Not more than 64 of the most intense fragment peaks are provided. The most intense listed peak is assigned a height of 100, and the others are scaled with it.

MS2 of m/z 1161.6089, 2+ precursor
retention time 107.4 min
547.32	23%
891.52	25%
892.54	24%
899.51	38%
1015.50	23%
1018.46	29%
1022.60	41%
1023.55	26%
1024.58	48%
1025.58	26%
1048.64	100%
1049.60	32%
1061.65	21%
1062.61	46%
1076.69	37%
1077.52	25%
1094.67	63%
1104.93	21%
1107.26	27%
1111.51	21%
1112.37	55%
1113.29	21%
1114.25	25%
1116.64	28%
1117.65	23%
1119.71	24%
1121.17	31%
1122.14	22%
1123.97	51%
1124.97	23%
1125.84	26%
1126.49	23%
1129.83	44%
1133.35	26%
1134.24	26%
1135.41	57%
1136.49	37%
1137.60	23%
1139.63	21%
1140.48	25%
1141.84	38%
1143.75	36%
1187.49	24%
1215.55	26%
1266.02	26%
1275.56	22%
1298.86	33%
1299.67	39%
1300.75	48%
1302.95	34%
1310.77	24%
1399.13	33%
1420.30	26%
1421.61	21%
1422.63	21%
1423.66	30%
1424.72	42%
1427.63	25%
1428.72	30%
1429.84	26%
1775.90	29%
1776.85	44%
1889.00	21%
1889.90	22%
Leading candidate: [TMTpro]-EISNFEYLMFLNTIAGR [fairly high]
Modifications: a TMTpro tag on the N-terminus
Precursor neutral mass: 2321.203 Da
Fragment annotation: b6 at 1024.58, b8 at 1300.75, y9 at 1022.60, y11 at 1298.86, y15 at 1775.90, y9 iso1 at 1023.55, b6 iso1 at 1025.58, y8 at 891.52, b7 at 1187.49, b2 at 547.32, y16 or b13-H2O at 1889.00

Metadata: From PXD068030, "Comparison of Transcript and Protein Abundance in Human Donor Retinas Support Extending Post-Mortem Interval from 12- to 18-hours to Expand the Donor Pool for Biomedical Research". Organism(s): Homo sapiens. Experimental condition: material: retina (macular punch inferior to fovea); mixed in multiplex: post-mortem interval 12 h and 18 h, 7 donors; fraction: high pH fraction 31% acetonitrile. Enzyme used for proteolysis: trypsin. Instrument used: Orbitrap Eclipse. Fragmentation used: CID. The fragment scans are low resolution (about ±0.5 m/z).